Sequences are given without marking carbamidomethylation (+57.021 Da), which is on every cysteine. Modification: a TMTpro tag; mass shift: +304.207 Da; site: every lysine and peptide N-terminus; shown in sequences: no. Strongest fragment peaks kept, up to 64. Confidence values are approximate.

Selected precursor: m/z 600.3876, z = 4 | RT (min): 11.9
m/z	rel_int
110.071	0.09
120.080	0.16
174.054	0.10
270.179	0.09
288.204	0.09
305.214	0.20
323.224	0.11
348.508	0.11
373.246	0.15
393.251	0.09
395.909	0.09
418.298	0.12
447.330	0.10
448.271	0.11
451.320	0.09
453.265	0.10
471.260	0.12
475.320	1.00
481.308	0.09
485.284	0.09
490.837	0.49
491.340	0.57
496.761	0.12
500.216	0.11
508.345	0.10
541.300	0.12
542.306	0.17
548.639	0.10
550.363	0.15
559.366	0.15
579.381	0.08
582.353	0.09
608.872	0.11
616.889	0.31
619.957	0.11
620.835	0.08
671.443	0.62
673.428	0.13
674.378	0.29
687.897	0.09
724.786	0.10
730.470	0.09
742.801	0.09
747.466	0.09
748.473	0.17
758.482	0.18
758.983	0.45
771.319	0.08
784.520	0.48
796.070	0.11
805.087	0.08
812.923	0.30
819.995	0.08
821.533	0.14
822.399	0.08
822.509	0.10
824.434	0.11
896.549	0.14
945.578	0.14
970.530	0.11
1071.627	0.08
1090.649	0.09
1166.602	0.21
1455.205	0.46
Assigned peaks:
- y(1), 451.32
- y(3)^2, 490.84
- y(4)^2, 559.37
- y(4)^3, 373.25
- y(5)^2, 616.89
- y(6)^2, 673.43
- y(8)^2, 758.48
- b(2), 475.32
- b(4), 671.44
- b(5), 784.52
- a(2), 447.33
- internal LVG, 270.18
- Imm-H, 110.07
- cleaved tag, 305.21
- y(3)^2 isotope, 491.34
Suggested sequence: GIPVLVGLLDHPKK
Conf.: firm
Close rivals: n/a
Chemical formula: C94[13C]21H195N21[15N]6O26
Precursor error: -3.3 ppm
Bond coverage: 9 of 13
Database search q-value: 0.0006
From protein: Catenin delta-1 (CTNND1, O60716)
Residues: 409-422
Order taken from the database: G1-I2, P3-V4, G7-L8, P12-K13

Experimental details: Sampled organism(s): Homo sapiens. Sample details: run type: fraction series; material: spinal cord tissue; extract: high-pH reversed-phase peptide fraction; fraction: 55. The sample was digested using trypsin. Data were collected with HCD fragmentation on Orbitrap Astral.